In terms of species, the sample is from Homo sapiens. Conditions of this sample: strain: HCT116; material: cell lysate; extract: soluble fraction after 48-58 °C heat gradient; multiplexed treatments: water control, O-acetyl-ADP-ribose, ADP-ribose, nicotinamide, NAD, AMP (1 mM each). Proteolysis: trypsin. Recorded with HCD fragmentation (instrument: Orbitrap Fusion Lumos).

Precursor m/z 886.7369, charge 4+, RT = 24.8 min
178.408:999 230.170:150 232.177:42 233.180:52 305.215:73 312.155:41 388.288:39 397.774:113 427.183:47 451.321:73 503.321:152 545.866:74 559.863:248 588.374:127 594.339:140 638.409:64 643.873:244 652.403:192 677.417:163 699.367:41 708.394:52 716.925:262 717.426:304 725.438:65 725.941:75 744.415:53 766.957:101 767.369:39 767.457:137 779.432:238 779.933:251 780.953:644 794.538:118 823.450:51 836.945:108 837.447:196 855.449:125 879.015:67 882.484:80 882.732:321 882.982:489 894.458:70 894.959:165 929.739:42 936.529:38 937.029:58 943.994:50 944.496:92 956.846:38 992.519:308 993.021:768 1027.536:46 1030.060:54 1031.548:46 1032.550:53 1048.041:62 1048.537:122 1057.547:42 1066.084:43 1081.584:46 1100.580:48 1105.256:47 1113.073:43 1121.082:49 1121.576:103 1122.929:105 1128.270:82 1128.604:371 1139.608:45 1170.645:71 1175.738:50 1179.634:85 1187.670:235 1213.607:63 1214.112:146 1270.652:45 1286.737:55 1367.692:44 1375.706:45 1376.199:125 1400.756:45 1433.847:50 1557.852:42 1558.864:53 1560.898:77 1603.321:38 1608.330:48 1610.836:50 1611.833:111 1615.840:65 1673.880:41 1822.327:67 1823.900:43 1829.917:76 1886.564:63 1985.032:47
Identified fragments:
451.321 y1
677.417 y3
1187.670 y7
594.339 y7 2+
1286.737 y8
643.873 y8 2+
708.394 y9 2+
1557.852 y11
779.432 y11 2+
836.945 y12 2+
894.458 y13 2+
943.994 y14 2+
992.519 y15 2+
1213.607 y19 2+
1375.706 y22 2+
794.538 b2
397.774 b2 2+
503.321 b4 2+
559.863 b5 2+
1175.738 b6
588.374 b6 2+
652.403 b7 2+
716.925 b8 2+
1560.898 b9
780.953 b9 2+
879.015 b11 2+
936.529 b12 2+
1170.645 y7-NH3
1048.041 y16-NH3 2+
882.484 precursor-NH3 4+
312.155 PVD internal
427.183 PVDD internal
305.215 intact tag
717.426 b8 2+ iso1
779.933 y11 2+ iso1
837.447 y12 2+ iso1
882.732 precursor-NH3 4+ iso1
882.982 precursor-NH3 4+ iso2
937.029 b12 2+ iso1
944.496 y14 2+ iso1
1048.537 y16-NH3 2+ iso1
1214.112 y19 2+ iso1
1376.199 y22 2+ iso1
1558.864 y11 iso1
Proposed sequence: (tmtpro)-GK(tmtpro)PNIGQEQPVDDAAEVPQREPEK(tmtpro) (confidence 0.99)
PTMs: a TMTpro tag on the N-terminus, a TMTpro tag on K2 and a TMTpro tag on K24
Chemical formula: C135[13C]21H254N36[15N]6O50
Calculated monoisotopic mass: 3542.9151 Da
Share of listed intensity explained: 55%
Bonds covered: 16 of 23
Protein: Protein OS-9 (OS9, Q13438)
Observed mass: 3542.918 Da
Order not shown by the fragments: G1-K2, P3-N4, P18-E21, P22-E23